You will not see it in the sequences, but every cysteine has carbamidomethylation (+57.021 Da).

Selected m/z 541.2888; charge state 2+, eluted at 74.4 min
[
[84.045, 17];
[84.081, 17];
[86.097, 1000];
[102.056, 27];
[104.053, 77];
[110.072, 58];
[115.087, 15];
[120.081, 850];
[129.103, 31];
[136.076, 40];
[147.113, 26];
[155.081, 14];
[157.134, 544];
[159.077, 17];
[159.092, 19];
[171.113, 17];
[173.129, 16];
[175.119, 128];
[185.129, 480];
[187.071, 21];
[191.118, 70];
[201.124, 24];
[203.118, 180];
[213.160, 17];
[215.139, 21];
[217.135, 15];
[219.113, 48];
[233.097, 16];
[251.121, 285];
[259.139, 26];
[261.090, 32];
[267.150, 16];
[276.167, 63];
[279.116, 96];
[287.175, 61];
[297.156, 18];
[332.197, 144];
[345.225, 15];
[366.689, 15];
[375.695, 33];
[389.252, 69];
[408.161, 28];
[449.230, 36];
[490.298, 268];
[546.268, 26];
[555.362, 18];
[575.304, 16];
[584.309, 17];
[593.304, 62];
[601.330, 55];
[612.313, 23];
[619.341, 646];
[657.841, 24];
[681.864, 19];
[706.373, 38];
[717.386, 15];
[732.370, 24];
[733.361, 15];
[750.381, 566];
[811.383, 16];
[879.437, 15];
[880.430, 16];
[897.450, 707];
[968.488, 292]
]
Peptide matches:
  LAFMETLTR (firm)
Elemental formula: C48H80N12O14S
Intensity explained: 88%
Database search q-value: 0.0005
Neutral mass: 1080.563 Da
Order not fixed by the main ion series: none
Interpreted peaks: imm. E-H2O (84.045), imm. L/I (86.097), imm. E (102.056), imm. M (104.053), imm. F (120.081), a2 (157.134), y1 (175.119), b2 (185.129), internal AF-CO (191.118), internal TL (215.139), internal AF (219.113), internal ME-CO (233.097), internal FM-CO (251.121), y2-NH3 (259.139), internal ME (261.090), y2 (276.167), internal FM (279.116), b3 (332.197), y6-H2O^2 (366.689), y6^2 (375.695), y3 (389.252), internal FME (408.161), y7^2 (449.230), y4 (490.298), y5-H2O (601.330), y5 (619.341), y6-H2O (732.370), y6-NH3 (733.361), y6 (750.381), y7-H2O (879.437), y7-NH3 (880.430), y7 (897.450), y8 (968.488)

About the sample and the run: The sample originates from Methylocystis hydrogenophila. The sample: strain: SC2; material: cells. Proteins were digested with trypsin. The peptides were measured on Q Exactive.